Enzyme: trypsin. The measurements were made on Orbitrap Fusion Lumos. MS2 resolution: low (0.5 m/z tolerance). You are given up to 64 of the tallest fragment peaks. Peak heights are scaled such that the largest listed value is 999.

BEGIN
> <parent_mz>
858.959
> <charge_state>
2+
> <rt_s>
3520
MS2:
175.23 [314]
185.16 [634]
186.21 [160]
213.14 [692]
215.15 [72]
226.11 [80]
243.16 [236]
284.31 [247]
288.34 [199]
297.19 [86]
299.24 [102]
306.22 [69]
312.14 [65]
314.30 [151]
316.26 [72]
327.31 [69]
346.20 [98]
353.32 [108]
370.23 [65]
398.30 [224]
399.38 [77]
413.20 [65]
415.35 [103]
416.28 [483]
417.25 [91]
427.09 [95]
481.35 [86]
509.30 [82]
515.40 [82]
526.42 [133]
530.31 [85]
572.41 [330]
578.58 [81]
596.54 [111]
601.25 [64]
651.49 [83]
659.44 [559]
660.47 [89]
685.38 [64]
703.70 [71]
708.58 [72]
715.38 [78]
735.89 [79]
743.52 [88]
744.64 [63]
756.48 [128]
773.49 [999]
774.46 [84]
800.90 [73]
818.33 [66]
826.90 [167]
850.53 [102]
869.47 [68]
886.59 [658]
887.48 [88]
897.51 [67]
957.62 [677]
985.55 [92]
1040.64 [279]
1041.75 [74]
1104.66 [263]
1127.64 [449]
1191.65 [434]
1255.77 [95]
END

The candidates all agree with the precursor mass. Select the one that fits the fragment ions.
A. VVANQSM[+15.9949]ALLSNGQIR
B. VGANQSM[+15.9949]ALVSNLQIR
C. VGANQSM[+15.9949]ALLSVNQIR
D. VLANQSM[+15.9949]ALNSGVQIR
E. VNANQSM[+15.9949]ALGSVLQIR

D
The b and y ions that match come to 3 for A, 3 for B, 4 for C, 16 for D and 6 for E.

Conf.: 0.99
Peak identities: 175.23 y1, 288.34 y2, 416.28 y3, 515.40 y4, 572.41 y5, 659.44 y6, 773.49 y7, 886.59 y8, 957.62 y9, 1104.66 y10, 1191.65 y11, 596.54 y11²⁺, 213.14 b2, 284.31 b3, 398.30 b4, 526.42 b5, 756.48 y7-NH3, 869.47 y8-NH3, 708.58 y13-H2O²⁺, 509.30 b5-NH3, 743.52 b7-NH3, 1040.64 b10-H2O, 1127.64 b11-H2O, 185.16 a2, 370.23 a4, 417.25 y3 isotope, 660.47 y6 isotope, 774.46 y7 isotope, 887.48 y8 isotope, 1041.75 b10-H2O isotope